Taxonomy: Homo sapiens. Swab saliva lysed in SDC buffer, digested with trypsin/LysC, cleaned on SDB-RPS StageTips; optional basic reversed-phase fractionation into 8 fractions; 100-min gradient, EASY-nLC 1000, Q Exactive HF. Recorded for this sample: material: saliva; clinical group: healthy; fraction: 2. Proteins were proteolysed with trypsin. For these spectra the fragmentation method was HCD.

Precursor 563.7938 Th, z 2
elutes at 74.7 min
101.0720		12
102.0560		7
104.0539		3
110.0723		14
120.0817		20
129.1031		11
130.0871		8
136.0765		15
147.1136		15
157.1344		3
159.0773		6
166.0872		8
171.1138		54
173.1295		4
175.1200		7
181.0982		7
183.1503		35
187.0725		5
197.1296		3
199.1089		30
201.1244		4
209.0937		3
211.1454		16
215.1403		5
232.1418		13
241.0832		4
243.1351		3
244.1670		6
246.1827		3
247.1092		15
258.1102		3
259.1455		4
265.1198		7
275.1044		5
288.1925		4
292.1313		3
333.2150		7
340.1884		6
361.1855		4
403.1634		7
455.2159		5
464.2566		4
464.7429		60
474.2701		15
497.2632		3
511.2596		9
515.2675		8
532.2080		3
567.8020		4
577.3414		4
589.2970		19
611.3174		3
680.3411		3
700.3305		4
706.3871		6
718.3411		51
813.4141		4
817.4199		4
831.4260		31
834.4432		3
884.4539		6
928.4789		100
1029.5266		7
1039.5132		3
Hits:
1. PTPLEDLEGR 99%
PTMs: none
Elemental formula: C48H79N13O18
Calculated monoisotopic mass: 1125.5666 Da
Intensity explained: 67%
Bonds covered: 9 of 9
Source protein: Envoplakin (EVPL, Q92817)
Location: 556-565
Protein's organism: Homo sapiens
Order taken from the database: none
Identified fragments: 928.48 -> y(8); 464.74 -> y(8)++; 171.11 -> a(2); 718.34 -> y(6); 183.15 -> int(PL-CO); 831.43 -> y(7); 199.11 -> b(2); 589.30 -> y(5); 211.15 -> int(PL); 474.27 -> y(4); 232.14 -> y(2); 515.27 -> y(9)++; 102.06 -> imm(E); 181.10 -> b(2)-H2O; 175.12 -> y(1); 1029.53 -> y(9); 159.08 -> int(EG-CO); 340.19 -> int(PLE); 455.22 -> int(PLED); 215.14 -> int(LE-CO); 187.07 -> int(EG); 361.19 -> y(3); 813.41 -> y(7)-H2O; 700.33 -> y(6)-H2O; 243.14 -> int(LE)